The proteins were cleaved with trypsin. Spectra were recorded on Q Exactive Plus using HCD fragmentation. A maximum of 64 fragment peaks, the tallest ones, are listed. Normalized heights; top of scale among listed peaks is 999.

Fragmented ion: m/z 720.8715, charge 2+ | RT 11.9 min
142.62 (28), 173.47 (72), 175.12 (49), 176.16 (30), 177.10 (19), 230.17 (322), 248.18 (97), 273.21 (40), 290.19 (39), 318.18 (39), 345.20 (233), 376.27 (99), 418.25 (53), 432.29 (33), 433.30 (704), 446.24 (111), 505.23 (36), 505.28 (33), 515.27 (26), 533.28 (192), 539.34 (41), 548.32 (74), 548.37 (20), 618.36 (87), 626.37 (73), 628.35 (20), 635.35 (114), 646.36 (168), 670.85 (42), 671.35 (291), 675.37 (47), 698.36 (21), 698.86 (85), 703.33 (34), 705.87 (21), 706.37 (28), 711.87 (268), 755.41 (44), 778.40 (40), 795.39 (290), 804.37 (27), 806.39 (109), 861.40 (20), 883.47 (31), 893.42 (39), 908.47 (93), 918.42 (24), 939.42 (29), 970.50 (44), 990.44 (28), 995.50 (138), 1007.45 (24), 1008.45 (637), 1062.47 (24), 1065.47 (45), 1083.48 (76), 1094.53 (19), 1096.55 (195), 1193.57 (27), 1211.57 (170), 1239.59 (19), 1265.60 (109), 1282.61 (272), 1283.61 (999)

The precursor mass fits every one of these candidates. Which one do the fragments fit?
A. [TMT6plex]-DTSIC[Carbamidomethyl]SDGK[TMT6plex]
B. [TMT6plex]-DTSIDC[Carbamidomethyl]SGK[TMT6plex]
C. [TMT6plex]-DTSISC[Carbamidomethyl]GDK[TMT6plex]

A = [TMT6plex]-DTSIC[Carbamidomethyl]SDGK[TMT6plex]. Matching the b and y ions to the spectrum gives 17 for A, 12 for B and 12 for C.

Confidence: 99%
Fragment assignments:
m/z 230.17: tag ion
m/z 318.18: y4++
m/z 345.20: b1
m/z 376.27: y1
m/z 418.25: a2
m/z 433.30: y2
m/z 446.24: b2
m/z 505.28: a3
m/z 515.27: b3-H2O
m/z 533.28: b3
m/z 548.32: y3
m/z 618.36: a4
m/z 628.35: b4-H2O
m/z 635.35: y4
m/z 646.36: b4
m/z 711.87: precursor-H2O++
m/z 778.40: a5
m/z 795.39: y5
m/z 806.39: b5
m/z 893.42: b6
m/z 908.47: y6
m/z 990.44: b7-H2O
m/z 995.50: y7
m/z 1008.45: b7
m/z 1065.47: b8
m/z 1096.55: y8